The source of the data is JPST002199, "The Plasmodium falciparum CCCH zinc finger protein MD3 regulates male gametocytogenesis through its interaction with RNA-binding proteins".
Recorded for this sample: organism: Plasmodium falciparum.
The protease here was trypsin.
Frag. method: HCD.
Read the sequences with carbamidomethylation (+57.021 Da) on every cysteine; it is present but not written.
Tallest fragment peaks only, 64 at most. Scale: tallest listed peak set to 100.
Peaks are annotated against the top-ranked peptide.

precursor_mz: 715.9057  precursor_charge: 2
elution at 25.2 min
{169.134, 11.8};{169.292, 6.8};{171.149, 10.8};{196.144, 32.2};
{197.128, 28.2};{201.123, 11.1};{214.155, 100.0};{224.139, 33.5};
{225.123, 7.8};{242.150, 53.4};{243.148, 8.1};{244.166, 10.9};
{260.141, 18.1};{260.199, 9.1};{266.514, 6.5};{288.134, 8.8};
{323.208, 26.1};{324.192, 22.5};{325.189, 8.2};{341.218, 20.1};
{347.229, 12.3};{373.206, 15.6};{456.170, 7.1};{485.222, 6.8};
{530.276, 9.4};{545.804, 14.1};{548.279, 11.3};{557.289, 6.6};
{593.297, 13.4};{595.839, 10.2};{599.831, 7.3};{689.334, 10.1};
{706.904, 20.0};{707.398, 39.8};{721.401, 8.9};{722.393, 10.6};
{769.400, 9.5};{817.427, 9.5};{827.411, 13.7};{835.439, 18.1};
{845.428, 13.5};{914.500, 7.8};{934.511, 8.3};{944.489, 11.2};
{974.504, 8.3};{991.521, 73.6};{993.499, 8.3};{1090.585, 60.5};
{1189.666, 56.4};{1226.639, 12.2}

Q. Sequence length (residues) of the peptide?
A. The peptide has 13 residues.

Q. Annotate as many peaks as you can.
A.
201.12 internal-TV
214.16 a2
224.14 b2-H2O
225.12 b2-NH3
242.15 b2
260.14 internal-KM
323.21 b3-H2O
324.19 b3-NH3
341.22 b3
347.23 y3
545.80 y10 2+
593.30 y5
706.90 parent-H2O 2+
707.40 parent-NH3 2+
721.40 y6
817.43 y7-H2O
835.44 y7
934.51 y8
974.50 y9-NH3
991.52 y9
1090.59 y10
1189.67 y11

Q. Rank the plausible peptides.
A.
- QIVVGVNKMDTVK - 0.99

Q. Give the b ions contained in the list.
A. b2 and b3.

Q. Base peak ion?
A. m/z 214.155 is due to a2, that is, the first 2 residues (QI), charge 1+, minus CO.